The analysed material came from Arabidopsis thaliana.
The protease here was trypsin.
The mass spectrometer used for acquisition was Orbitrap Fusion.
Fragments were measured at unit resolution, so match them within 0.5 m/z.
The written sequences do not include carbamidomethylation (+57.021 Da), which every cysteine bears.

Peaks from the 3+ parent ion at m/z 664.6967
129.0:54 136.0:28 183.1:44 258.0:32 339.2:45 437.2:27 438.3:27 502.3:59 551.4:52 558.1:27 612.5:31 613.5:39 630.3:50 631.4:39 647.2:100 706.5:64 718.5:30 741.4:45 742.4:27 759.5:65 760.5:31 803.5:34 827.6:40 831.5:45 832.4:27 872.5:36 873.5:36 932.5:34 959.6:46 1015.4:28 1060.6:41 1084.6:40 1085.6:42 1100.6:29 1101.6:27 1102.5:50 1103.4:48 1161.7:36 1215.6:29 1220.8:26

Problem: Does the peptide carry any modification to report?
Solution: Yes, it carries cyclisation to pyroglutamate on the N-terminus.

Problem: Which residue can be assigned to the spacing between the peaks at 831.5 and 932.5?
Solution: Difference 101.0, in line with threonine (T) (residue mass 101.0).

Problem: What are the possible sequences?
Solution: (-17.03)-QVQEIHLTTSLEQGGIKK
Assignment confidence: 0.99
Also possible: nothing close

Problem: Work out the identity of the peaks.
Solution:
ion	m/z
y7	759.5
y13^2	706.5
y5	502.3
y1-H2O	129.0
y6	630.3
y9	959.6
b3	339.2
b7	831.5
a2	183.1
y10	1060.6
y15^2	827.6
y11	1161.7
y8	872.5
b8	932.5
y7 iso1	760.5
b6	718.5
b11-H2O	1215.6
b7 iso1	832.4
y8^2	437.2

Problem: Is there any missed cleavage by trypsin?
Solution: Yes: after K17 (1 in all).

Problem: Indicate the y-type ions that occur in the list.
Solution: y5, y6, y7, y8, y9, y10, y11, y13 and y15.

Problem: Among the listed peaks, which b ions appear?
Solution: b3, b6, b7 and b8.

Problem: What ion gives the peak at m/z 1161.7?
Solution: m/z 1161.7 is due to y11, that is, the last 11 residues (TTSLEQGGIKK), charge 1+.